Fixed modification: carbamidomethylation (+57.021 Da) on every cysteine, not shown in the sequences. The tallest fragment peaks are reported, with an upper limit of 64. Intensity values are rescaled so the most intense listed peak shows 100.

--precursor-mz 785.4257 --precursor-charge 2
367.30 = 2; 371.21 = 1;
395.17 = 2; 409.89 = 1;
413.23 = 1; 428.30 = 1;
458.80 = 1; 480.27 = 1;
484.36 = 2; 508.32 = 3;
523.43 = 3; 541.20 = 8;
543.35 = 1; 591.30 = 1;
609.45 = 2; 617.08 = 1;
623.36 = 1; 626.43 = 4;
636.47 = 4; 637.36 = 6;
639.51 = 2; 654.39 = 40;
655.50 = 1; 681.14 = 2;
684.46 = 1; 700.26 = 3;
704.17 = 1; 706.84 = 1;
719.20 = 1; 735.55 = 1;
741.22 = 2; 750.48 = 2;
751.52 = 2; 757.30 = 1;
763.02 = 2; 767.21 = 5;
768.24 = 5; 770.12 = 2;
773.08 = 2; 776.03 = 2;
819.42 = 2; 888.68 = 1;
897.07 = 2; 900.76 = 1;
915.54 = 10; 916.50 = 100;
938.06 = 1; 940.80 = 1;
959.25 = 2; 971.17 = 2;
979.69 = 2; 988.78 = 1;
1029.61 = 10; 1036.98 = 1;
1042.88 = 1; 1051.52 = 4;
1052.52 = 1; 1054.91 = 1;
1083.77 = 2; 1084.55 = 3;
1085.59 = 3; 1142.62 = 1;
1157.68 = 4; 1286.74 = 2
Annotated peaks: 916.50: y(8), 654.39: b(6), 1029.61: y(9), 541.20: b(5), 637.36: b(6)-NH3, 636.47: b(6)-H2O, 626.43: a(6), 1157.68: y(10), 523.43: b(5)-H2O, 819.42: y(7), 1286.74: y(11), 655.50: b(6) isotope
Peptide: GIIEQIPPMYSSVK[Label:13C(6)15N(2)] [0.99]
Calculated monoisotopic mass: 1568.8364 Da; Mass error: +0.3 ppm; Taxon: Staphylococcus aureus; Measured neutral mass: 1568.837 Da; Residues the ladder does not order: G1-I3, P8-K14

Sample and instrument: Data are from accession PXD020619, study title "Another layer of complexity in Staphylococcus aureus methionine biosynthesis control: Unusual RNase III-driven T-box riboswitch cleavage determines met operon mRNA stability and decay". Source species: Staphylococcus aureus subsp. aureus str. Newman. Digestion enzyme: trypsin. Dissociation method: CID. MS2 resolution: low (0.5 m/z tolerance).